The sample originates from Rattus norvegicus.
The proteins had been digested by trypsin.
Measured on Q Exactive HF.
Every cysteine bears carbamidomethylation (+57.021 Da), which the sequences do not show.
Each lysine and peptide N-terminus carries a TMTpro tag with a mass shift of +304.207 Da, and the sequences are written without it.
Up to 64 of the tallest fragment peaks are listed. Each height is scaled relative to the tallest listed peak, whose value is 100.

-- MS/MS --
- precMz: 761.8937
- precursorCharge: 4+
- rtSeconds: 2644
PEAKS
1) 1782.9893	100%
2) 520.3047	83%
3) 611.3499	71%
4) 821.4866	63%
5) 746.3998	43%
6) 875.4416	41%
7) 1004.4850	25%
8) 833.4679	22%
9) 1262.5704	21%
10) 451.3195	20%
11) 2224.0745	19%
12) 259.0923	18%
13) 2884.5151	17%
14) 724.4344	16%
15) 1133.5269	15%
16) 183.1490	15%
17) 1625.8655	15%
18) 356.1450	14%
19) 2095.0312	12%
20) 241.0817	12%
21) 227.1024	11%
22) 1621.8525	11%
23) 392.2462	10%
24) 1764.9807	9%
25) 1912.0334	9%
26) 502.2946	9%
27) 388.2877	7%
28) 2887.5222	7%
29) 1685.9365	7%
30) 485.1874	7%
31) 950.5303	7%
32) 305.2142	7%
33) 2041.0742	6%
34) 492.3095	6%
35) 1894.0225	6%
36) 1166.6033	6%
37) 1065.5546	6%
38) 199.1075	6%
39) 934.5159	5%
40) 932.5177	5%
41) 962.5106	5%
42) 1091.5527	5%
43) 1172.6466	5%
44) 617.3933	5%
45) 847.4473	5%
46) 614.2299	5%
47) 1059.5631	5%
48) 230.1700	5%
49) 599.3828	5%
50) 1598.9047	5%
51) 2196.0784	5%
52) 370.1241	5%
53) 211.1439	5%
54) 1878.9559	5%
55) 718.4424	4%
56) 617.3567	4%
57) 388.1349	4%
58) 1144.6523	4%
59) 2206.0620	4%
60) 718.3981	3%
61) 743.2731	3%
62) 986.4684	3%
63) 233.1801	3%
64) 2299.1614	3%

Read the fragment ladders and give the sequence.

Precursor at m/z 761.8937 and 4+, hence neutral mass 3043.546 Da.

y series from the C-terminal end, starting value H2O + H+ (19.018):
y1 451.3195: +432.3017 = K(+304.21)
y2 611.3499: +160.0304 = C(+57.02)
y3 724.4344: +113.0845 = L/I
y4 821.4866: +97.0522 = P
y5 950.5303: +129.0437 = E
y6 1065.5546: +115.0243 = D
y7 1166.6033: +101.0487 = T
y8 1598.9047: +432.3014 = K(+304.21)
y9 1685.9365: +87.0318 = S
y10 1782.9893: +97.0528 = P
y11 1912.0334: +129.0441 = E
y12 2041.0742: +129.0408 = E
y14 2299.1614: +258.0872 = a mass that would fit E + E
From the end of the y ladder to the whole peptide (MH+): 745.39 = an unresolved gap

The b ions, taken from the N-terminus, build up from a proton (1.007):
b1 392.2462: +391.2389 = S with the terminal +304.21
b2 520.3047: +128.0585 = Q
b3 617.3567: +97.0520 = P
b4 746.3998: +129.0431 = E
b5 875.4416: +129.0418 = E
b6 1004.4850: +129.0434 = E
b7 1133.5269: +129.0419 = E
b8 1262.5704: +129.0435 = E
b 1878.9559: +616.3855 = an unresolved gap
b 2095.0312: +216.0753 = a gap, perhaps D + T, or E + S
b 2224.0745: +129.0433 = E

The matched peptide is SQPEEEEEPSKTDEPICK, calculated mass 3043.548 Da. The mass differences alone cannot distinguish L from I.

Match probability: 99%
Fragment assignments: 1782.9893 is y(10); 520.3047 is b(2); 611.3499 is y(2); 821.4866 is y(4); 746.3998 is b(4); 875.4416 is b(5); 1004.4850 is b(6); 833.4679 is internal PSKTD; 1262.5704 is b(8); 451.3195 is y(1); 2224.0745 is b(14); 259.0923 is internal EE; 724.4344 is y(3); 1133.5269 is b(7); 183.1490 is internal PI-CO; 356.1450 is internal PEE; 2095.0312 is b(13); 241.0817 is internal EE-H2O; 227.1024 is internal PE; 392.2462 is b(1); 1764.9807 is y(10)-H2O; 1912.0334 is y(11); 502.2946 is b(2)-H2O; 1685.9365 is y(9); 485.1874 is internal PEEE; 950.5303 is y(5); 305.2142 is cleaved tag; 2041.0742 is y(12); 492.3095 is a(2); 1894.0225 is y(11)-H2O; 1166.6033 is y(7); 1065.5546 is y(6); 199.1075 is internal PE-CO; 932.5177 is y(5)-H2O; 962.5106 is internal PSKTDE; 617.3933 is internal PSK; 847.4473 is a(5); 614.2299 is internal PEEEE; 599.3828 is internal PSK-H2O; 1598.9047 is y(8); 2196.0784 is a(14); 370.1241 is internal EEE-H2O; 211.1439 is internal PI; 1878.9559 is b(11); 718.4424 is internal PSKT; 617.3567 is b(3); 388.1349 is internal EEE; 2206.0620 is b(14)-H2O; 743.2731 is internal PEEEEE; 986.4684 is b(6)-H2O; 2299.1614 is y(14)